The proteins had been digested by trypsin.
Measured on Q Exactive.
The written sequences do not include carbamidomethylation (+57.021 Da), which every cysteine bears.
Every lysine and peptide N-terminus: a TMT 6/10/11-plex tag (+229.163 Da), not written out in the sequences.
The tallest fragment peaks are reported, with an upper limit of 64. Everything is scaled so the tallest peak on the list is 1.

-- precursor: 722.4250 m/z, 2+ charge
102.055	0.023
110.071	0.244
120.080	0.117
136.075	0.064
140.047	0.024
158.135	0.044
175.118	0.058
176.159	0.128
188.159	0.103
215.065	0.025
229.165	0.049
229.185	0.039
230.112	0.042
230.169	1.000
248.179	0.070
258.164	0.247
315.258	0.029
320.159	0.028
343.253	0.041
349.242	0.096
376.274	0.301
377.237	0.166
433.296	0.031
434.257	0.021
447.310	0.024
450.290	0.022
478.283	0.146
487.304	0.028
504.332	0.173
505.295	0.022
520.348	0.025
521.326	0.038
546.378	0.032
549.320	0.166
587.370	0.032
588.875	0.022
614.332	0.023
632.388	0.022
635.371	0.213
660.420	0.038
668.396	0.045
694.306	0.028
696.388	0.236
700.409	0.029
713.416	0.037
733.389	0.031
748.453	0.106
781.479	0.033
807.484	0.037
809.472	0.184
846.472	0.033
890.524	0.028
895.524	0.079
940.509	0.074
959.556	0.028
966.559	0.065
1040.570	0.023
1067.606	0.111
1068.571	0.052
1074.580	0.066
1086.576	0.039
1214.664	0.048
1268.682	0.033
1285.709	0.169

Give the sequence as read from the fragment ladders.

For the precursor at m/z 722.4250 in charge state 2+, the neutral mass is 1442.835 Da.

Take water plus a proton (19.018) as the start and read the y series from the C-terminus:
y1 376.274: +357.256 = K(+229.16)
y2 504.332: +128.058 = Q
y3 635.371: +131.039 = M
y4 748.453: +113.082 = L/I
y5 895.524: +147.071 = F
y6 966.559: +71.035 = A
y7 1067.606: +101.047 = T
Gap between the last y ion and the whole peptide (MH+): 376.24 = F with the terminal +229.16

With a proton (1.007) as the starting point, the b ladder from the N-terminus reads:
b1 377.237: +376.230 = F with the terminal +229.16
b2 478.283: +101.046 = T
b3 549.320: +71.037 = A
b4 696.388: +147.068 = F
b5 809.472: +113.084 = L/I
b6 940.509: +131.037 = M
b7 1068.571: +128.062 = Q
Gap from the last b ion to MH+ - H2O: 357.26 = K(+229.16)

Sequence matched: FTAFIMQK (theoretical mass 1442.836 Da). The mass differences alone cannot distinguish L from I.

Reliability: confident
Annotation: 376.27 = y1 +K, 504.33 = y2 +Q, 635.37 = y3 +M, 748.45 = y4 +I, 895.52 = y5 +F, 966.56 = y6 +A, 1067.61 = y7 +T, 377.24 = b1 +F, 478.28 = b2 +T, 549.32 = b3 +A, 696.39 = b4 +F, 809.47 = b5 +I, 940.51 = b6 +M, 1068.57 = b7 +Q, 487.30 = y2-NH3, 349.24 = a1, 450.29 = a2, 521.33 = a3, 668.40 = a4, 781.48 = a5, 1040.57 = a7, 713.42 = p-H2O²⁺, 320.16 = internal TAF, 120.08 = imm F, 230.17 = tag ion